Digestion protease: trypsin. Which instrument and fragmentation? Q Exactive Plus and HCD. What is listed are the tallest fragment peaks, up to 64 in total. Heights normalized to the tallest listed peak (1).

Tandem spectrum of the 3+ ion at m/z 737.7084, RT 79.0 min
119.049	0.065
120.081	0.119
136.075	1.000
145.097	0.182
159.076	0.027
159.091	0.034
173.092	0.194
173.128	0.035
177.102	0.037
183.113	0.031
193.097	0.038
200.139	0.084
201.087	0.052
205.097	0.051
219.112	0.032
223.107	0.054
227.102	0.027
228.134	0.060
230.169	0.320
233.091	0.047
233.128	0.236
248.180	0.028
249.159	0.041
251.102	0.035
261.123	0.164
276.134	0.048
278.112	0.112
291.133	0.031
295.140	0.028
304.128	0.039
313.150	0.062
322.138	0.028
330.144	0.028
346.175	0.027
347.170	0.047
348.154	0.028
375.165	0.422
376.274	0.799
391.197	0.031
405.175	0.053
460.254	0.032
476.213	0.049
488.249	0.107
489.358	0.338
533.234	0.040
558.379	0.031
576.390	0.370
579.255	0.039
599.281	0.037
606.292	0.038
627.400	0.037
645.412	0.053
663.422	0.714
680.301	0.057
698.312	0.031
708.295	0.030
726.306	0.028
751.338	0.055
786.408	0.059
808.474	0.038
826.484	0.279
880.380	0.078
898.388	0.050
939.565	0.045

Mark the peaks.
376.274  y1
489.358  y2
576.390  y3
663.422  y4
826.484  y5
939.565  y6
173.092  b2
698.312  b7
898.388  b9
558.379  y3-H2O
645.412  y4-H2O
808.474  y5-H2O
313.150  b4-H2O
476.213  b5-H2O
533.234  b6-H2O
680.301  b7-H2O
751.338  b8-H2O
880.380  b9-H2O
145.097  a2
159.076  internal TG
177.102  internal GF-CO
200.139  internal NL-CO
201.087  internal AE
205.097  internal GF
219.112  internal FA
223.107  internal YS-CO
227.102  internal EP
228.134  internal NL
233.091  internal YS-H2O
233.128  internal PY-CO
251.102  internal YS
261.123  internal PY
276.134  internal GFA
278.112  internal YN
304.128  internal TGY-H2O
322.138  internal TGY
330.144  internal FAE-H2O
348.154  internal FAE
375.165  internal PYN
391.197  internal YNL
405.175  internal GFAE
488.249  internal PYNL
120.081  imm. F
136.075  imm. Y
230.169  cleaved tag

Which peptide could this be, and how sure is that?
TATGYGFAEPYNLYSSLK[+229.1629] (0.99)

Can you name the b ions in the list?
b2, b7 and b9.